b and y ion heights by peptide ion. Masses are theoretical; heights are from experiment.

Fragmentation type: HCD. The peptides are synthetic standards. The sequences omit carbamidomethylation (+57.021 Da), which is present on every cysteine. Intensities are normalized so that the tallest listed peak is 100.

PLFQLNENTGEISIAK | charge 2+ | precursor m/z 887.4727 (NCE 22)
147.113 28 y1+
211.144 56 b2+
218.150 70 y2+
331.234 26 y3+
358.213 52 b3+
418.266 77 y4+
486.271 65 b4+
531.350 32 y5+
599.355 77 b5+
660.393 10 y6+
708.870 16 y13++
713.398 29 b6+
717.414 22 y7+
782.404 77 y14++
818.462 30 y8+
842.441 20 b7+
932.505 43 y9+
1061.547 35 y10+
1175.590 100 y11+
1243.595 19 b11+
1288.674 56 y12+
1356.679 11 b12+
1416.733 25 y13+
1556.796 16 b14+
1563.801 23 y14+

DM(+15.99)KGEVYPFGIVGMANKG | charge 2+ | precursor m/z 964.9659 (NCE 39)
204.134 100 y2+
263.070 83 b2+
318.177 98 y3+
389.214 65 y4+
391.165 22 b3+
448.186 30 b4+
520.255 22 y5+
676.345 74 y7+
839.360 21 b7+
846.450 31 y9+
1090.571 83 y11+
1140.503 24 b10+
1253.635 17 y12+

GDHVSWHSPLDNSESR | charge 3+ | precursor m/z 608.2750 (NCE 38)
173.056 8 b2+
175.119 49 y1+
205.095 3 b4++
262.151 47 y2+
310.115 87 b3+
409.183 27 b4+
410.180 24 b7++
453.696 13 b8++
459.220 26 y8++
496.215 19 b5+
571.265 6 y10++
592.269 67 y5+
616.278 12 b11++
682.294 5 b6+
707.295 63 y6+
820.380 41 y7+
917.432 100 y8+
1004.464 26 y9+